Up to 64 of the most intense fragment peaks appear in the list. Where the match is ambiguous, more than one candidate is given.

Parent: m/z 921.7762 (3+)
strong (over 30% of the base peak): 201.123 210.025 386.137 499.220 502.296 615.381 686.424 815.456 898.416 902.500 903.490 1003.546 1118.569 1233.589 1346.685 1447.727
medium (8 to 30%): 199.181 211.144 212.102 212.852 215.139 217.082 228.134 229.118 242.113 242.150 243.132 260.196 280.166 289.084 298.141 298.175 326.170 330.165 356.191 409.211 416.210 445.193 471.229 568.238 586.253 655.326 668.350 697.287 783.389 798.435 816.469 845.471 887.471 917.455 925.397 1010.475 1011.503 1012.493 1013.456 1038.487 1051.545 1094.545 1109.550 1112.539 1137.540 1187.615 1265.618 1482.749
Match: [+43.0058]-M[+15.9949]DPLSELQDDLTLDDTSEALNQLK 90%
Modified residues: carbamylation on the N-terminus and oxidation on M1; Chemical formula: C114H187N29O48S; Error: +9.5 ppm; From protein: Rho GTPase-activating protein 1 (ARHGAP1, Q07960); Protein's organism: Homo sapiens
Explained peaks: 260.196 (y2), 502.296 (y4), 615.381 (y5), 686.424 (y6), 815.456 (y7), 902.500 (y8), 1003.546 (y9), 1118.569 (y10), 1233.589 (y11), 1346.685 (y12), 1447.727 (y13), 798.435 (y7-NH3), 280.166 (int PLS-H2O), 298.175 (int PLS), 326.170 (int DPL), 330.165 (int LSE), 356.191 (int LNQ), 445.193 (int DDLT)

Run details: Sampled organism(s): Homo sapiens. Sample conditions: material: lung tissue; clinical group: adjacent non-malignant lung tissue; method: nanoLC-MS/MS, Q Exactive Plus, data-dependent, label-free. Proteins were digested with trypsin. These are HCD spectra.